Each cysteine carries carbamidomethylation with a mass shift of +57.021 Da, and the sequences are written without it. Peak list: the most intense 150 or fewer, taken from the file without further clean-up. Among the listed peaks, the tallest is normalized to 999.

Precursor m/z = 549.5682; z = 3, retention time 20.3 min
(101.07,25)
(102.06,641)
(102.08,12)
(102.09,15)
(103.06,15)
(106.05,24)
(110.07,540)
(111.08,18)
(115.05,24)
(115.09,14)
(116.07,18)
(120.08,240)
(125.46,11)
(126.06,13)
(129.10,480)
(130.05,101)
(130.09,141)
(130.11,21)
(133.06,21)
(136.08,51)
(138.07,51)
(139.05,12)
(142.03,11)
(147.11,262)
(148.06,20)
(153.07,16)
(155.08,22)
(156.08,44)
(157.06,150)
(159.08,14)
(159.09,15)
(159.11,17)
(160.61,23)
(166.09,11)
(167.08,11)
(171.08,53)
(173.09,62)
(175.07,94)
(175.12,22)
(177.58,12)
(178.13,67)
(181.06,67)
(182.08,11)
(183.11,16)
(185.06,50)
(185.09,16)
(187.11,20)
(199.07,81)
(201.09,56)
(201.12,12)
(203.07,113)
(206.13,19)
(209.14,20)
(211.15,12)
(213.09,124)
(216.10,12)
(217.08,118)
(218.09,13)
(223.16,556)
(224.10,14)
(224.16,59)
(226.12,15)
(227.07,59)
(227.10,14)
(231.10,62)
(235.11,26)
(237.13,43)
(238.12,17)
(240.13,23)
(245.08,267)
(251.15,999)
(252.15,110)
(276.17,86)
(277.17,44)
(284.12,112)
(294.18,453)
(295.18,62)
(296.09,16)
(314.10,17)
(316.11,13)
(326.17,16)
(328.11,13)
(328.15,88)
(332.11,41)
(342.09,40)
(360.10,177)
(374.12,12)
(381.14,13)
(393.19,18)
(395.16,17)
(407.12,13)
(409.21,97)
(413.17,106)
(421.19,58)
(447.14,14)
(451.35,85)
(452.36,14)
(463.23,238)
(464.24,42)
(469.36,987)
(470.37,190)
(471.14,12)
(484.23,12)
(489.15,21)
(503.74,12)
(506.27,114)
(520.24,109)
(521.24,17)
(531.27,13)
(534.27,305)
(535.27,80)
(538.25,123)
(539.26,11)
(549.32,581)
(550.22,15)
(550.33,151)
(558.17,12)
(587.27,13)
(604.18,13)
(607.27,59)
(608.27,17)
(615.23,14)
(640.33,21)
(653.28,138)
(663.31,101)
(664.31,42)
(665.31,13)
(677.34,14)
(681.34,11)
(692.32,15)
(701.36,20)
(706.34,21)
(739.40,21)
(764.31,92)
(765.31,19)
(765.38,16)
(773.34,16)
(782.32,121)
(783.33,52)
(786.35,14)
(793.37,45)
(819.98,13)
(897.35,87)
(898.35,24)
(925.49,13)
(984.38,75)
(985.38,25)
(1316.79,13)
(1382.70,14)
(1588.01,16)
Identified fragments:
m/z 102.06: imm. E
m/z 103.06: imm. E+i
m/z 110.07: imm. H
m/z 111.08: imm. H+i
m/z 120.08: imm. F
m/z 129.10: y1-18
m/z 130.09: y1-17
m/z 130.11: y1-18+i
m/z 147.11: y1
m/z 173.09: internal-AE-28
m/z 175.07: internal-SD-28
m/z 185.06: internal-SD-18
m/z 185.09: internal-PD-28
m/z 199.07: internal-ES-18
m/z 201.09: internal-AE
m/z 203.07: internal-SD
m/z 211.15: internal-LP
m/z 213.09: internal-PD
m/z 217.08: internal-ES
m/z 218.09: internal-ES+i
m/z 223.16: a2
m/z 224.16: a2+i
m/z 227.07: internal-DE-18
m/z 245.08: internal-DE
m/z 251.15: b2
m/z 252.15: b2+i
m/z 276.17: y2-18
m/z 284.12: internal-PDA
m/z 294.18: y2
m/z 295.18: y2+i
m/z 314.10: internal-ESD-18
m/z 316.11: internal-DAE
m/z 326.17: internal-LPD
m/z 332.11: internal-ESD
m/z 342.09: internal-DED-18
m/z 360.10: internal-DED
m/z 374.12: internal-EDE
m/z 409.21: y3
m/z 413.17: internal-PDAE
m/z 447.14: internal-SDED
m/z 463.23: b4
m/z 464.24: b4+i
m/z 489.15: internal-DEDE
m/z 506.27: a5
m/z 520.24: y4-18
m/z 521.24: y4-18+i
m/z 534.27: b5
m/z 535.27: b5+i
m/z 538.25: y4
m/z 539.26: y4+i
m/z 615.23: internal-PDAESD
m/z 653.28: y5
m/z 663.31: b6
m/z 664.31: b6+i
m/z 665.31: b6+2i
m/z 764.31: y6-18
m/z 782.32: y6
m/z 783.33: y6+i
m/z 897.35: y7
m/z 898.35: y7+i
m/z 984.38: y8
m/z 985.38: y8+i
Best match: HLPDAESDEDEDFK
Confidence in the match: almost certain, 99%
Calculated monoisotopic mass: 1645.6744 Da
Share of listed intensity explained: 67%
Bond coverage: 11 of 13
Species: Homo sapiens
Order not shown by the fragments: H1-L2, P3-D4

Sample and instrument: The sample was taken from Homo sapiens. The study asks why the celiac disease associated HLA-DQ variants DQ2.5, DQ2.2 and DQ7.5 carry different disease risks by comparing the self-peptides they present. HLA-DQ molecules were affinity purified from nine EBV-transformed B-lymphoblastoid cell lines, three per DQ type, and the bound peptides were eluted. Each cell line had two biological experiments, each run in triplicate by LC-MS/MS, for label-free relative quantification and binding motif analysis. The sample: strain: EBV-transformed B-lymphoblastoid cell line; material: cells; medium: RPMI with 10% fetal calf serum; extract: HLA-DQ bound peptides, anti-DQ affinity purification and acid elution; method: nano-LC C18, Q Exactive data-dependent acquisition, positive mode. Fragmentation technique: HCD.